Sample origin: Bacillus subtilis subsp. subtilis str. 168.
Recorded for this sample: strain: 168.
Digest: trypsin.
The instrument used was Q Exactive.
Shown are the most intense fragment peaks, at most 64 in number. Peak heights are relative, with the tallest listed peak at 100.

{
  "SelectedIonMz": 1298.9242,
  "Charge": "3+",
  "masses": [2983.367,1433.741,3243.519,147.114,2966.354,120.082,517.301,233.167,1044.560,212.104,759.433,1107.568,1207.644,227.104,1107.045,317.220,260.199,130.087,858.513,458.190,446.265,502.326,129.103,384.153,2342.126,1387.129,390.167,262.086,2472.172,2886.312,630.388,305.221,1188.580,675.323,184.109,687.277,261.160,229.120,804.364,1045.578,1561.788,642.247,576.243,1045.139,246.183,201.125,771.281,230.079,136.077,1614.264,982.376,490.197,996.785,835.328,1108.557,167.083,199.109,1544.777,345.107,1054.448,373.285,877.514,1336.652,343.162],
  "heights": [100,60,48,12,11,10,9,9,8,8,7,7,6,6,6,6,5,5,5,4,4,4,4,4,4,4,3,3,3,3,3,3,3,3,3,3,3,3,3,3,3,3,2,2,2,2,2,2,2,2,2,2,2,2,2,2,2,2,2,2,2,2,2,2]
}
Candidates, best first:
#1 LDNDYTMETQSLM[Oxidation]NIDSTNMQPEYWVEIAEAVK (toss-up)
#2 LDNDYTMETQSLMNIDSTNM[Oxidation]QPEYWVEIAEAVK (toss-up)
Positional isomers that this scan does not fully resolve.
Source protein: L-asparaginase 1 (ansA, P26900)
Taxon: Bacillus subtilis
Measured neutral mass: 3893.751 Da
Explained peaks for the leading candidate: 129.103 y1-H2O | 130.087 y1-NH3 | 136.077 imm. Y | 147.114 y1 | 201.125 a2 | 229.120 b2 | 246.183 y2 | 317.220 y3 | 343.162 b3 | 345.107 internal-DND | 390.167 internal-PEY | 446.265 y4 | 458.190 b4 | 490.197 internal-METQ | 517.301 y5 | 630.388 y6 | 759.433 y7 | 804.364 internal-PEYWVE | 835.328 b7-H2O | 982.376 b8 | 1207.644 y10 | 1433.741 y12 | 1544.777 y13-NH3 | 1561.788 y13